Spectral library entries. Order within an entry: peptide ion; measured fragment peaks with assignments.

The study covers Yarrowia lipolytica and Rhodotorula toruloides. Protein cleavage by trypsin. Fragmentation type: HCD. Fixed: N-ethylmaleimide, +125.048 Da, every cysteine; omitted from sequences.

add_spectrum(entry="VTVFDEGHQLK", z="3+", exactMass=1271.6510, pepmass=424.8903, ms2={
    110.070: (40, "imm H"),
    111.091: 18,
    120.080: (424, "imm F"),
    120.091: 15,
    128.106: 225,
    129.101: (82, "y1-H2O"),
    130.085: (59, "y1-NH3"),
    138.090: 50,
    147.112: (91, "y1"),
    148.219: 25,
    148.231: 10,
    155.117: 63,
    167.092: (11, "int. GH-CO"),
    173.127: (999, "a2"),
    173.144: 13,
    175.118: 13,
    178.317: 18,
    183.096: 10,
    183.112: (143, "b2-H2O"),
    186.123: 34,
    191.117: 11,
    195.086: (19, "int. GH"),
    197.128: 16,
    201.122: (405, "b2"),
    211.107: 12,
    212.116: 11,
    215.138: 14,
    217.097: 21,
    219.148: (258, "int. VF-CO"),
    224.139: 12,
    235.106: (59, "int. FD-CO"),
    242.150: (10, "int. QL"),
    245.076: (19, "int. DE"),
    247.143: (54, "int. VF"),
    249.098: 11,
    260.195: (44, "y2"),
    263.101: (92, "int. FD"),
    263.160: (11, "y4++"),
    266.124: (23, "int. HQ"),
    272.170: 55,
    282.180: (36, "b3-H2O"),
    291.671: (20, "y5++"),
    306.120: (12, "int. EGH-H2O"),
    323.145: (46, "int. GHQ"),
    324.132: (12, "int. EGH"),
    326.206: 12,
    347.187: (62, "y6-H2O++"),
    356.192: (49, "y6++"),
    362.170: (36, "int. VFD"),
    370.244: (45, "y3-H2O"),
    371.228: (52, "y3-NH3"),
    379.209: (14, "int. HQL"),
    388.255: (63, "y3"),
    392.147: (16, "int. FDE"),
    411.159: 17,
    413.705: (92, "y7++"),
    434.179: 20,
    436.227: (22, "int. GHQL"),
    439.155: (30, "int. DEGH"),
    452.189: (46, "int. EGHQ"),
    456.186: 18,
    478.234: (39, "y8-H2O++"),
    487.239: (413, "y8++"),
    525.314: (70, "y4"),
    527.771: (10, "y9-H2O++"),
    528.267: 14,
    536.774: (119, "y9++"),
    558.230: 43,
    565.273: 35,
    567.215: 99,
    578.299: 14,
    582.334: (190, "y5"),
    586.225: 55,
    587.299: (59, "y10++"),
    592.282: 12,
    603.250: 29,
    635.336: 17,
    652.305: 15,
    680.297: 75,
    685.288: 14,
    686.282: 14,
    693.367: (59, "y6-H2O"),
    694.357: (18, "y6-NH3"),
    696.264: 11,
    711.378: (265, "y6"),
    714.283: 127,
    799.375: 16,
    808.393: (40, "y7-H2O"),
    809.373: (46, "y7-NH3"),
    810.362: 10,
    813.349: 24,
    826.404: (608, "y7"),
    827.390: 181,
    828.371: 27,
    845.381: 19,
    914.407: 14,
    955.460: (42, "y8-H2O"),
    956.451: (40, "y8-NH3"),
    973.471: (667, "y8"),
    983.453: 19
})
Probability: 0.99

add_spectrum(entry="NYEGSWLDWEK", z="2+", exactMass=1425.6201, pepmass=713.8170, ms2={
    110.070: 187,
    115.086: 70,
    120.080: 136,
    129.102: (85, "y1-H2O"),
    136.075: (221, "imm Y"),
    141.101: 50,
    143.117: 113,
    147.112: (76, "y1"),
    157.133: 77,
    171.112: 61,
    173.127: 52,
    175.118: 92,
    178.314: 105,
    185.127: 69,
    201.068: 134,
    201.123: 85,
    223.152: 50,
    226.118: 247,
    231.111: 63,
    233.091: 51,
    235.107: 53,
    250.118: (398, "a2"),
    251.149: 82,
    253.116: 81,
    254.149: 144,
    267.108: 105,
    270.143: 133,
    270.172: 57,
    278.112: (138, "b2"),
    302.115: 60,
    330.112: 72,
    344.091: 181,
    350.219: 52,
    360.236: 92,
    380.192: 88,
    407.158: (108, "b3"),
    421.259: 51,
    430.178: 120,
    436.174: 69,
    438.170: 80,
    445.138: 231,
    445.245: 53,
    446.141: 315,
    454.188: 68,
    462.231: (80, "y3"),
    473.214: 101,
    475.267: 66,
    501.209: 376,
    512.184: 73,
    513.184: 176,
    517.214: 56,
    519.249: 65,
    527.200: 61,
    536.277: 237,
    536.779: 282,
    543.256: 78,
    545.214: 100,
    550.301: 82,
    555.252: 68,
    572.283: 215,
    579.190: 50,
    586.299: 209,
    596.221: 107,
    597.206: 75,
    600.281: 511,
    604.306: 84,
    614.292: 673,
    624.307: 58,
    656.321: 133,
    656.658: 999,
    656.994: 266,
    685.373: 344,
    690.348: (98, "y5"),
    695.303: 59,
    733.352: 119,
    783.331: 224,
    807.860: 56,
    846.432: 72,
    847.433: 102,
    876.430: (78, "y6"),
    877.419: 160,
    896.415: 262,
    912.493: 130,
    935.951: 229,
    961.471: 55,
    963.476: (63, "y7"),
    975.485: 56,
    983.970: 52,
    984.480: 301,
    1020.481: (421, "y8"),
    1071.542: 102,
    1072.552: 129,
    1076.513: 86,
    1077.513: 102,
    1122.537: 82,
    1131.508: (81, "y9-H2O"),
    1149.523: (456, "y9"),
    1241.501: 117,
    1312.550: 116,
    1322.587: 115
})
Probability: 0.99

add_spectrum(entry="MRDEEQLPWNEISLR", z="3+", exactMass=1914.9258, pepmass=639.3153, ms2={
    110.071: 10,
    112.723: 25,
    112.732: 15,
    116.070: 12,
    120.080: 26,
    125.070: 20,
    130.064: 15,
    136.075: 19,
    159.091: (22, "imm W"),
    175.118: (43, "y1"),
    178.309: 21,
    178.329: 28,
    183.148: 12,
    201.122: (11, "int. IS"),
    244.091: (12, "int. NE"),
    256.144: (87, "int. PW-CO"),
    284.138: (114, "int. PW"),
    288.151: (14, "b2"),
    288.202: (18, "y2"),
    317.135: 25,
    330.642: 13,
    331.134: (39, "b5++"),
    338.182: 38,
    339.647: 59,
    375.235: (80, "y3"),
    377.646: 15,
    381.170: 12,
    386.157: (38, "b6-H2O++"),
    386.650: (13, "b6-NH3++"),
    395.163: (126, "b6++"),
    398.182: (55, "int. PWN"),
    403.178: (19, "b3"),
    429.194: 33,
    437.705: 16,
    442.701: (29, "b7-H2O++"),
    443.193: (17, "b7-NH3++"),
    451.707: (56, "b7++"),
    488.319: (133, "y4"),
    499.259: (63, "y8-NH3++"),
    500.232: (23, "b8++"),
    507.772: (747, "y8++"),
    527.227: (44, "int. PWNE"),
    532.221: (39, "b4"),
    540.188: 13,
    564.310: (35, "y9++"),
    593.276: (32, "b9++"),
    617.362: (143, "y5"),
    619.321: 11,
    633.641: (82, "prec-NH3+++"),
    643.248: (12, "b5-H2O"),
    650.300: (14, "b10++"),
    661.262: (125, "b5"),
    678.289: 46,
    714.378: (19, "y6-NH3"),
    714.815: (33, "b11++"),
    731.406: (379, "y6"),
    742.372: 21,
    761.330: (42, "a6"),
    766.382: 17,
    771.318: 12,
    789.321: (706, "b6"),
    874.409: (274, "a7"),
    879.464: 13,
    884.394: (27, "b7-H2O"),
    885.391: (27, "b7-H2O isotope"),
    900.459: (26, "y7-NH3"),
    902.405: (748, "b7"),
    917.484: (283, "y7"),
    994.497: 16,
    996.524: (17, "y8-H2O"),
    997.514: (74, "y8-NH3"),
    1014.538: (999, "y8"),
    1127.617: (35, "y9"),
    1185.538: (25, "b9")
})
Probability: 0.99

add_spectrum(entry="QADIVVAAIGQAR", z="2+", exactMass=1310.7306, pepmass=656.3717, ms2={
    110.071: 66,
    120.081: 119,
    123.949: 37,
    129.102: 49,
    136.075: 110,
    155.081: 79,
    156.423: 40,
    171.150: 49,
    172.108: (75, "a2"),
    175.120: (114, "y1"),
    178.321: 224,
    182.092: (46, "b2-H2O"),
    187.144: 90,
    198.086: 53,
    199.180: 72,
    200.103: (125, "b2"),
    219.623: 43,
    227.177: 61,
    227.353: 45,
    244.094: 63,
    268.166: 57,
    297.120: (115, "b3-H2O"),
    298.103: (72, "b3-NH3"),
    299.169: 56,
    315.131: (183, "b3"),
    325.686: 145,
    357.250: 118,
    382.210: 56,
    383.195: 201,
    400.223: (69, "a4"),
    410.206: (113, "b4-H2O"),
    411.189: (220, "b4-NH3"),
    428.218: (152, "b4"),
    431.239: (320, "y4"),
    456.255: 49,
    468.830: 61,
    475.233: 57,
    477.774: 100,
    510.260: (180, "b5-NH3"),
    527.288: (133, "b5"),
    544.324: (153, "y5"),
    548.827: 161,
    607.325: 79,
    608.963: 51,
    612.285: 60,
    615.361: (307, "y6"),
    638.382: 59,
    646.661: 64,
    646.853: 339,
    647.369: (915, "prec-H2O++"),
    649.981: 48,
    650.365: 300,
    678.359: 141,
    680.362: (71, "b7-NH3"),
    686.398: (692, "y7"),
    768.422: 68,
    785.467: (999, "y8"),
    857.489: 79,
    870.403: 98,
    884.536: (789, "y9"),
    885.479: 103,
    911.935: 67,
    955.537: 61,
    964.532: 81,
    969.453: 59,
    997.621: (183, "y10"),
    1034.593: 70,
    1035.564: 126,
    1096.647: 81,
    1112.645: (388, "y11"),
    1183.670: 88,
    1317.648: 72
})
Probability: 0.99

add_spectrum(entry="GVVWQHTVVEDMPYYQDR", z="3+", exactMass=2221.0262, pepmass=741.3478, ms2={
    110.071: (12, "imm H"),
    129.101: (123, "a2"),
    136.074: (21, "imm Y"),
    157.096: (54, "b2"),
    159.091: (36, "imm W"),
    167.117: 12,
    175.118: (91, "y1"),
    178.310: 21,
    178.329: 20,
    201.123: (12, "int. TV"),
    211.143: 24,
    219.078: 13,
    227.065: (23, "int. ED-H2O"),
    229.117: (26, "int. VE"),
    233.127: (86, "int. PY-CO"),
    239.112: (12, "int. HT"),
    245.075: (41, "int. ED"),
    256.164: (54, "b3"),
    261.122: (46, "int. PY"),
    286.152: (12, "int. VW"),
    290.145: (16, "y2"),
    315.144: (13, "int. WQ"),
    344.144: (62, "int. VED"),
    362.199: 11,
    418.203: (54, "y3"),
    421.128: 14,
    421.194: (430, "y6++"),
    440.244: 26,
    442.241: (18, "b4"),
    452.203: (15, "int. WQH"),
    454.240: (20, "b8++"),
    466.232: 13,
    486.715: (22, "y7++"),
    489.773: 12,
    498.734: 12,
    503.774: (12, "b9++"),
    504.276: 20,
    547.767: 30,
    548.271: 39,
    549.915: 11,
    553.252: (14, "int. WQHT"),
    568.298: (13, "b10++"),
    581.267: (195, "y4"),
    617.304: (12, "b11-NH3++"),
    625.812: (55, "b11++"),
    626.312: (76, "b11++ isotope"),
    634.308: 17,
    652.319: 36,
    667.273: (16, "int. PYYQD"),
    679.364: (11, "a6"),
    681.320: 40,
    707.362: (30, "b6"),
    733.371: 16,
    744.329: (191, "y5"),
    751.387: 46,
    790.399: (19, "b7-H2O"),
    791.380: (18, "b7-NH3"),
    792.357: 17,
    808.409: (66, "b7"),
    809.395: 43,
    810.381: 15,
    818.371: 13,
    824.364: (38, "y6-NH3"),
    826.868: (21, "y13++"),
    827.369: (29, "y13++ isotope"),
    841.383: (999, "y6"),
    850.458: 28,
    879.486: (11, "a8"),
    880.434: 15,
    881.901: (11, "y14-H2O++"),
    889.468: (63, "b8-H2O"),
    891.424: 13,
    907.477: (122, "b8"),
    972.424: (85, "y7"),
    975.444: 11,
    983.953: 19,
    984.442: 62,
    995.456: 76,
    1005.996: 18,
    1006.543: (92, "b9"),
    1024.967: (26, "y16-NH3++"),
    1033.469: (11, "y16++"),
    1033.975: 61,
    1087.450: (93, "y8"),
    1094.523: 52,
    1135.582: (22, "b10"),
    1216.491: (73, "y9"),
    1232.610: (18, "b11-H2O"),
    1233.602: 20,
    1250.615: (218, "b11"),
    1251.617: (242, "b11 isotope"),
    1315.557: (49, "y10"),
    1353.651: (14, "a12"),
    1354.662: (18, "a12 isotope"),
    1364.651: 15,
    1381.653: (85, "b12"),
    1382.658: (130, "b12 isotope"),
    1383.642: 14,
    1415.626: 19,
    1516.668: 18
})
Probability: 0.99